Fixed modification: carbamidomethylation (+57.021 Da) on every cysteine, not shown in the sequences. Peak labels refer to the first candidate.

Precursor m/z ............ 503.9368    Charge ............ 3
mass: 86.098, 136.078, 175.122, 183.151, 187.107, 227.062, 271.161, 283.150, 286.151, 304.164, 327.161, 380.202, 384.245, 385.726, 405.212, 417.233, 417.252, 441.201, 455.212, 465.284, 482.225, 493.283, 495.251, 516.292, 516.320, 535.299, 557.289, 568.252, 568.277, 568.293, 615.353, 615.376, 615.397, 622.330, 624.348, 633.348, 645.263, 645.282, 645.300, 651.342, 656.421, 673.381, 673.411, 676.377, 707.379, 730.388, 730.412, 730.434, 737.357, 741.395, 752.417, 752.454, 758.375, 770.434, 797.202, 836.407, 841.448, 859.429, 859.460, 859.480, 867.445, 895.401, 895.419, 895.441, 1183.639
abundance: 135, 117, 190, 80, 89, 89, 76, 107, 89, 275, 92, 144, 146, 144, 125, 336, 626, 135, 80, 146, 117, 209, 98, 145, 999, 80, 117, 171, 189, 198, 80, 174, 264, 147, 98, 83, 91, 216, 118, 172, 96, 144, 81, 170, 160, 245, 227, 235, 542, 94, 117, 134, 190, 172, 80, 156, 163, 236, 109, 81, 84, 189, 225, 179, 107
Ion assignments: 175.122 [y1]; 304.164 [y2]; 417.252 [y3]; 516.320 [y4]; 615.376 [y5]; 730.412 [y6]; 859.460 [y7]; 535.299 [y9^2]; 1183.639 [y11]; 676.377 [y13^2]; 327.161 [b4]; 441.201 [b6]; 651.342 [b8]; 895.419 [b10]; 286.151 [y2-H2O]; 841.448 [y7-H2O]; 633.348 [b8-H2O]; 493.283 [PAGGPL internal]; 86.098 [imm(L/I)]
Proposed peptide: ASPAGGPLEDVVIER (firm, 99%)
Modifications: none | Formula: C65H108N18O23 | Monoisotopic mass: 1508.7835 Da | Error: +3.4 ppm | Matched intensity: 38% | Cleavages seen: 10 of 14 | Protein: Peptidyl-prolyl cis-trans isomerase FKBP10 (FKBP10, Q96AY3) | Protein positions: 34-48 | Organism: Homo sapiens | Residues the ladder does not order: A1-S2, P3-A4, P7-L8

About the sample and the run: The material is from Homo sapiens. Digestion was done with trypsin. For these measurements the instrument was TripleTOF 5600.